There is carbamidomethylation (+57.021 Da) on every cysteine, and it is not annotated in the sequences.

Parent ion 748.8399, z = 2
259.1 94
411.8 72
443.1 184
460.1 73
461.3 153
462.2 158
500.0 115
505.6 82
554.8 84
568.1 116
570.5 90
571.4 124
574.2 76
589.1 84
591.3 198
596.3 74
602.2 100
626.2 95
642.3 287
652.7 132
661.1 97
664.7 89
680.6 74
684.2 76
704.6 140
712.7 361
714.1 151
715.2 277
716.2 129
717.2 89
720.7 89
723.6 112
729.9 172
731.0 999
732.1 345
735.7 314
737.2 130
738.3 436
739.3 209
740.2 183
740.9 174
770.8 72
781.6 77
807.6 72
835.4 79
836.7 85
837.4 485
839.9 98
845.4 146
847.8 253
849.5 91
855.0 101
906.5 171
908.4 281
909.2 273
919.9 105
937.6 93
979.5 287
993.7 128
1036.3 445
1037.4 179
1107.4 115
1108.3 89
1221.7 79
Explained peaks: 837.4 = y7 | 1036.3 = y10 | 738.3 = y6 | 979.5 = y9 | 642.3 = b7-18 | 908.4 = y8 | 739.3 = y6 iso1 | 591.3 = y5 | 1037.4 = y10 iso1 | 906.5 = b9 | 461.3 = b4 | 571.4 = b6-18 | 1107.4 = y11 | 259.1 = b2-18 or y2-17 | 1108.3 = y11 iso1 | 1221.7 = b12 | 574.2 = y5-17 | 684.2 = y13^2+
Call: EM[+15.9949]LAGAAVM[+15.9949]DEATR - confident
Precursor mass error: +0.4 ppm
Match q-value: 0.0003
Protein match: Glucose-6-phosphate isomerase (KP509_11G085000, A0A8T2TXF1)
Protein positions: 379-392
Neutral mass: 1495.665 Da

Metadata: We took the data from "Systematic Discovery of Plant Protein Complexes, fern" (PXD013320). Sample source (organism): Ceratopteris richardii. Sample conditions: run type: fraction series; material: frond extract; extract: native extract, size exclusion chromatography. The digestion used trypsin. Spectrometer: Orbitrap Fusion. Fragment masses are of low resolution, good to about 0.5 m/z.